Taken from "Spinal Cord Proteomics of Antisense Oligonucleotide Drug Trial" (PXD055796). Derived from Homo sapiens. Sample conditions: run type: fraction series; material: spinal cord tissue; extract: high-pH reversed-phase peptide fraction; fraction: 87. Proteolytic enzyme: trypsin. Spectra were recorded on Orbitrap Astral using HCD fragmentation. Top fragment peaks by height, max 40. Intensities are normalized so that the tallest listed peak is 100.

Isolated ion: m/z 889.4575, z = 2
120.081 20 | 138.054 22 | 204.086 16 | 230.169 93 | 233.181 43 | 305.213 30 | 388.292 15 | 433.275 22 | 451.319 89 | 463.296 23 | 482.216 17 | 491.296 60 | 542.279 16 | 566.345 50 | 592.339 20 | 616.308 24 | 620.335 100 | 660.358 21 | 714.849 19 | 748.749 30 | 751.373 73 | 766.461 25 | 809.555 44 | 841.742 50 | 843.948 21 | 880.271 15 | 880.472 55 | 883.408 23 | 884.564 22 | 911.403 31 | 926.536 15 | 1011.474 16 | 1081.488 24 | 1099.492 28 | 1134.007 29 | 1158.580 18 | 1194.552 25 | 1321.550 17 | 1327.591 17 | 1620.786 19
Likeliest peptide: [TMTpro]-WEMC[Carbamidomethyl]TSIDK[TMTpro] 99%
Elemental formula: C65[13C]14H126N14[15N]4O23S2
Calculated monoisotopic mass: 1776.9036 Da
Error: -1.8 ppm
Bond coverage: 8 of 8
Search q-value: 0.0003
Species: Homo sapiens
Neutral mass: 1776.900 Da
Order not fixed by the main ion series: none
Ion assignments:
120.081 20 (?) | 138.054 22 (?) | 204.086 16 (?) | 230.169 93 (?) | 233.181 43 (?) | 305.213 30 (tag ion) | 388.292 15 (?) | 433.275 22 (?) | 451.319 89 (y1+) | 463.296 23 (a1+) | 482.216 17 (?) | 491.296 60 (b1+) | 542.279 16 (?) | 566.345 50 (y2+) | 592.339 20 (a2+) | 616.308 24 (?) | 620.335 100 (b2+) | 660.358 21 (?) | 714.849 19 (?) | 748.749 30 (?) | 751.373 73 (b3+) | 766.461 25 (y4+) | 809.555 44 (?) | 841.742 50 (?) | 843.948 21 (?) | 880.271 15 (?) | 880.472 55 (?) | 883.408 23 (a4+) | 884.564 22 (?) | 911.403 31 (b4+) | 926.536 15 (?) | 1011.474 16 (?) | 1081.488 24 (?) | 1099.492 28 (b6+) | 1134.007 29 (?) | 1158.580 18 (y7+) | 1194.552 25 (b7-H2O+) | 1321.550 17 (?) | 1327.591 17 (b8+) | 1620.786 19 (?)